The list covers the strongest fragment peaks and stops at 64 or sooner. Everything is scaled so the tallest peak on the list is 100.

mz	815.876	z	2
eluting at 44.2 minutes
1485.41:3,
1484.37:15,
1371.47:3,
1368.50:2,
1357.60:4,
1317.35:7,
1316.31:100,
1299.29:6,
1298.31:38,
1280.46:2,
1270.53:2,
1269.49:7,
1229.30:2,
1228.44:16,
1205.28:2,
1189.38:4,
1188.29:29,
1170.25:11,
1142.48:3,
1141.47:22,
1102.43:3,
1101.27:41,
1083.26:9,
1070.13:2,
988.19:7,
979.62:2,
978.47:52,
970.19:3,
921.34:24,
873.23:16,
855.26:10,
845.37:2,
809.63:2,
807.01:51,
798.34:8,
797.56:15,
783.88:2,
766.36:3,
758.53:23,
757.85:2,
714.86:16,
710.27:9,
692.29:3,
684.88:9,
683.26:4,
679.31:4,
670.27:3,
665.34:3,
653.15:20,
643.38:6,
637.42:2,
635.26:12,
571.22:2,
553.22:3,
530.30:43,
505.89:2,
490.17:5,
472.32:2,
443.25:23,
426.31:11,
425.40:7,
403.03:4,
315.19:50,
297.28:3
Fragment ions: 315.19 -> y3, 443.25 -> y4, 530.30 -> y5, 643.38 -> y6, 758.53 -> y7, 921.34 -> y8, 978.47 -> y9, 1141.47 -> y10, 571.22 -> y10^2+, 1228.44 -> y11, 1357.60 -> y12, 679.31 -> y12^2+, 714.86 -> y13^2+, 403.03 -> b4, 490.17 -> b5, 653.15 -> b6, 710.27 -> b7, 873.23 -> b8, 988.19 -> b9, 1101.27 -> b10, 1188.29 -> b11, 1316.31 -> b12, 1484.37 -> b14, 670.27 -> y12-18^2+, 635.26 -> b6-18, 692.29 -> b7-18, 855.26 -> b8-18, 970.19 -> b9-18, 1083.26 -> b10-18, 1170.25 -> b11-18, 1298.31 -> b12-18, 807.01 -> p-18^2+, 979.62 -> y9 isotope, 1102.43 -> b10 isotope, 1142.48 -> y10 isotope, 1189.38 -> b11 isotope, 1229.30 -> y11 isotope, 1317.35 -> b12 isotope, 1485.41 -> b14 isotope
Candidates:
1. AMAESYGYDISQPAK (prob. 99%)
Calculated mass: 1629.7345 Da
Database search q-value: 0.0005
From protein: Formate acetyltransferase (SAMN02745229_02783, A0A1M5ZWD1)
Organism: Butyrivibrio fibrisolvens
Measured neutral mass: 1629.737 Da
Order taken from the database: A1-M2, P13-A14

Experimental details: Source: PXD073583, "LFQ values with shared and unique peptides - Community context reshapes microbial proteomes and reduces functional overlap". Recorded for this sample: medium: YCFA medium. The enzyme used for digestion was trypsin. Fragmentation was done with CID. MS2 resolution: low (0.5 m/z tolerance).